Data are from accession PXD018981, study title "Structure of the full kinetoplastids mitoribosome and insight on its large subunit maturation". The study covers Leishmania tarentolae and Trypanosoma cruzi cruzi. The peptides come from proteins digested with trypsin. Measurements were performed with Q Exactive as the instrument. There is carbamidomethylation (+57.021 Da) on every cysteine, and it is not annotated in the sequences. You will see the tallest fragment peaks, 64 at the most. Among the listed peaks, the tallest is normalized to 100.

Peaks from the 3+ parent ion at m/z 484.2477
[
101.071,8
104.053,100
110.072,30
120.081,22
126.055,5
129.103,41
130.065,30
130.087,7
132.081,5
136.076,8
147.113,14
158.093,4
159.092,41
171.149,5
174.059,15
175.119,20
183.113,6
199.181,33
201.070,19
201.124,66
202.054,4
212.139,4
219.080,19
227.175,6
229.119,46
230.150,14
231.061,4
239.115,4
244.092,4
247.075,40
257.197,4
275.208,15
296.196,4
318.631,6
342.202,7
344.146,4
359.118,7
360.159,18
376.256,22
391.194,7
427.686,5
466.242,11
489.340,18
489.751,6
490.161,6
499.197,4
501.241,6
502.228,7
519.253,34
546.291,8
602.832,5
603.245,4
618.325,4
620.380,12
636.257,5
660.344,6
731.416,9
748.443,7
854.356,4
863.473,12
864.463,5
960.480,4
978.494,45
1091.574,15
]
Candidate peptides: {"MDLIDDQMLTKK": "almost certain, 99%"}
Theoretical neutral mass: 1449.7207 Da
Precursor error: +0.4 ppm
Bonds covered: 11 of 11
Source protein: Uncharacterized protein (LtaPh_3008400, A0A640KT07)
Position in protein: 149-160
Organism: Leishmania tarentolae
Stretches of unproven order: none
Fragment annotation: 147.113 = y1; 275.208 = y2; 376.256 = y3; 489.340 = y4; 620.380 = y5; 748.443 = y6; 863.473 = y7; 978.494 = y8; 489.751 = y8^2+; 1091.574 = y9; 546.291 = y9^2+; 602.832 = y10^2+; 660.344 = y11^2+; 247.075 = b2; 360.159 = b3; 129.103 = y1-H2O; 130.087 = y1-NH3; 257.197 = y2-H2O; 731.416 = y6-NH3; 960.480 = y8-H2O; 219.080 = a2; 342.202 = int DLI; 344.146 = int IDD; 359.118 = int DDQ; 490.161 = int DDQM; 101.071 = imm. Q; 104.053 = imm. M
Probably mixed in: HTMEHFAYNWVQTDR/4 at m/z 484.47, with 175.119 = y1; 239.115 = b2; 391.194 = y3; 499.197 = b4; 519.253 = y4; 618.325 = y5; 636.257 = b5; 854.356 = b7